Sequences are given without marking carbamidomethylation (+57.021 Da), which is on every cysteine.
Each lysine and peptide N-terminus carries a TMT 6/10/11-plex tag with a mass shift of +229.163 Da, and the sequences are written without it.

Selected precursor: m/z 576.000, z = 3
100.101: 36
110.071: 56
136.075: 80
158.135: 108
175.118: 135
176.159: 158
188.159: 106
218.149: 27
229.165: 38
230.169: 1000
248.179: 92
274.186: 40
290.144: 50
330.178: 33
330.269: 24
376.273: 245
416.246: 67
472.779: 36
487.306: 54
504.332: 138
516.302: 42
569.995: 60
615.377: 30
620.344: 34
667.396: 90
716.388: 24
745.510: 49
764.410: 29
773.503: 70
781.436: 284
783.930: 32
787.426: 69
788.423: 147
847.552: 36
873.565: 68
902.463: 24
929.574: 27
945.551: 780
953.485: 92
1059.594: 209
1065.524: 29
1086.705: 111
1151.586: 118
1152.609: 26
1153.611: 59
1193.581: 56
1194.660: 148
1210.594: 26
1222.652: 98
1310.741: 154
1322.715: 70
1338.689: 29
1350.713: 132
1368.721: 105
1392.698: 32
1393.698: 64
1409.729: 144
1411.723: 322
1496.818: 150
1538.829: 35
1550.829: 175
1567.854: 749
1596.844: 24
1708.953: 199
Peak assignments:
ion	m/z
y1 +K	376.273
y2 +Q	504.332
y3 +Y	667.396
y4 +N	781.436
y6 +GD	953.485
y7 +K	1310.741
b1 +W	416.246
b2 +K	773.503
b4 +GD	945.551
b5 +N	1059.594
b6 +Y	1222.652
b7 +Q	1350.713
y2-NH3	487.306
y4-NH3	764.410
a2	745.510
a6	1194.660
a7	1322.715
parent-H2O 3+	569.995
immonium Y	136.075
whole tag	230.169
Suggested sequence: WKGDNYQK
Certainty: secure
Other candidates: -
Explained intensity: 50%; Backbone bonds with an ion: 6 of 7; Protein: Protein kinase C and casein kinase substrate in neurons protein 1 (NEMVEDRAFT_v1g229120, A7S0K6); Species: Nematostella vectensis

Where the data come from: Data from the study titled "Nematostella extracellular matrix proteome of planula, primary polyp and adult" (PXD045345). The sample analysed here came from Nematostella vectensis. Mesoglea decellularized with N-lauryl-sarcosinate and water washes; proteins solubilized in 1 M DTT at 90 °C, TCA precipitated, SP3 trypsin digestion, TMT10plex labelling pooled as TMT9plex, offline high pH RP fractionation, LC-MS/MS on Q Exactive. Sample conditions: material: decellularized mesoglea (extracellular matrix). Protein cleavage by trypsin. The mass spectrometer used for acquisition was Q Exactive.